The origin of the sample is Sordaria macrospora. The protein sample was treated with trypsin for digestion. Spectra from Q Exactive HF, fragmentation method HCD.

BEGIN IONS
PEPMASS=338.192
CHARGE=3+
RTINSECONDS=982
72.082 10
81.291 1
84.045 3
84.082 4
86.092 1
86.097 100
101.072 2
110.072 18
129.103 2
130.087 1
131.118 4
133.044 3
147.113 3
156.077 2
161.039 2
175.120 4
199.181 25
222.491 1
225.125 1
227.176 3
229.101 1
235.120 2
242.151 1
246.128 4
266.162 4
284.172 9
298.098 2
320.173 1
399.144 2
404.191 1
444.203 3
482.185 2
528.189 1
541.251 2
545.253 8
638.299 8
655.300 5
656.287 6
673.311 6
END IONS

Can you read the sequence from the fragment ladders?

The neutral mass is 1011.554 Da for the 3+ precursor at m/z 338.192.

y series (read from the C-terminus; start 19.018, water plus a proton):
y1 147.113: +128.095 = K
y2 284.172: +137.059 = H
y3 444.203: +160.031 = C(+57.02)
y4 545.253: +101.050 = T
y5 673.311: +128.058 = Q
MH+ minus the last y ion: 339.25 = an unread stretch

Combined: {339.25}QTC(cam)HK. These steps give only the mass of each gap.

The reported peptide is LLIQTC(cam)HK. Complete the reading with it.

The gap of 339.25 is LLI, calculated 339.252.
The whole peptide comes to 1011.554 Da, against 1011.554 measured.

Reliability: 99%
Annotation: imm. Q-NH3 (84.045) | imm. K-NH3 (84.082) | imm. L/I (86.097) | imm. Q (101.072) | imm. H (110.072) | y1-H2O (129.103) | y1-NH3 (130.087) | imm. C(cam) (133.044) | y1 (147.113) | a2 (199.181) | b2 (227.176) | int. IQ (242.151) | y2-H2O (266.162) | y2 (284.172) | int. C(cam)H (298.098) | int. TC(cam)H (399.144) | y3 (444.203) | y4 (545.253) | y5-H2O (655.300) | y5-NH3 (656.287) | y5 (673.311)